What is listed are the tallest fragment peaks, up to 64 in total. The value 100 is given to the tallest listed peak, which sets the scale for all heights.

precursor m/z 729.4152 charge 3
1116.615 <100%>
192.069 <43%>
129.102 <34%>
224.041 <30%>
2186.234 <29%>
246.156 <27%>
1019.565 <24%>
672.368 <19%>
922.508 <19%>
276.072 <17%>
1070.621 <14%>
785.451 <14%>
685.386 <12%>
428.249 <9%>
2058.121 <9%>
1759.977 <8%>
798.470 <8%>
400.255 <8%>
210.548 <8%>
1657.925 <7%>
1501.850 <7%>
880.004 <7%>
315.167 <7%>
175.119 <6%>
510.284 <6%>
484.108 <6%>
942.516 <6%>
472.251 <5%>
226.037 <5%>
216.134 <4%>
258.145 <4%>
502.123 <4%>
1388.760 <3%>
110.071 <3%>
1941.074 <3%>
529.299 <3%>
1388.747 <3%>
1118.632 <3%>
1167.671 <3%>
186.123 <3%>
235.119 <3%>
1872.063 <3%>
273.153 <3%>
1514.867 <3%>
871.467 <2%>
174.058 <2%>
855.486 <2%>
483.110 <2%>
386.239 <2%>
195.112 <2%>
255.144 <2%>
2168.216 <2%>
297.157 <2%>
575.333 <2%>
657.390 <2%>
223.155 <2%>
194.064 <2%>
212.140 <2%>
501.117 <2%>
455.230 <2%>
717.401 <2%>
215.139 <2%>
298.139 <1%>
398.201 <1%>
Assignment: KGEITGVIGSKPPHILSPEAR [confident]
Molecular formula: C97H164N28O29 | Calculated monoisotopic mass: 2185.2219 Da | Precursor error: +0.9 ppm | Share of listed intensity explained: 69% | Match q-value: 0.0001 | From protein: Putative aminopeptidase YsdC (ysdC, P94521) | Protein positions: 109-129 | Precursor neutral mass: 2185.224 Da | Order taken from the database: G6-V7, L16-S17, P18-E19
Annotated peaks:
1116.615 <100%> "y10"
192.069 <43%> "none"
129.102 <34%> "none"
224.041 <30%> "none"
2186.234 <29%> "parent"
246.156 <27%> "y2"
1019.565 <24%> "y9"
672.368 <19%> "y6"
922.508 <19%> "y8"
276.072 <17%> "none"
1070.621 <14%> "b11"
785.451 <14%> "y7"
685.386 <12%> "b7"
428.249 <9%> "b4"
2058.121 <9%> "y20"
1759.977 <8%> "none"
798.470 <8%> "b8"
400.255 <8%> "a4"
210.548 <8%> "none"
1657.925 <7%> "y16"
1501.850 <7%> "y14"
880.004 <7%> "y17^2"
315.167 <7%> "b3"
175.119 <6%> "y1"
510.284 <6%> "y9^2"
484.108 <6%> "none"
942.516 <6%> "b10"
472.251 <5%> "y4"
226.037 <5%> "none"
216.134 <4%> "internal SK"
258.145 <4%> "internal TGV"
502.123 <4%> "none"
1388.760 <3%> "y13"
110.071 <3%> "imm(H)"
1941.074 <3%> "b19"
529.299 <3%> "b5"
1388.747 <3%> "none"
1118.632 <3%> "none"
1167.671 <3%> "b12"
186.123 <3%> "b2"
235.119 <3%> "internal PH"
1872.063 <3%> "y18"
273.153 <3%> "internal GSK"
1514.867 <3%> "b15"
871.467 <2%> "none"
174.058 <2%> "none"
855.486 <2%> "b9"
483.110 <2%> "none"
386.239 <2%> "internal IGSK"
195.112 <2%> "internal PP"
255.144 <2%> "internal GSK-H2O"
2168.216 <2%> "none"
297.157 <2%> "b3-H2O"
575.333 <2%> "b12-H2O^2"
657.390 <2%> "a7"
223.155 <2%> "none"
194.064 <2%> "none"
212.140 <2%> "none"
501.117 <2%> "none"
455.230 <2%> "y4-NH3"
717.401 <2%> "none"
215.139 <2%> "internal IT"
298.139 <1%> "b3-NH3"
398.201 <1%> "none"

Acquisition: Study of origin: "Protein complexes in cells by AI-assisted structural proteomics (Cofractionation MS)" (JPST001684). This one is from Bacillus subtilis subsp. subtilis str. 168. Sample details: strain: 168. Digestion enzyme: trypsin. MS used: Q Exactive.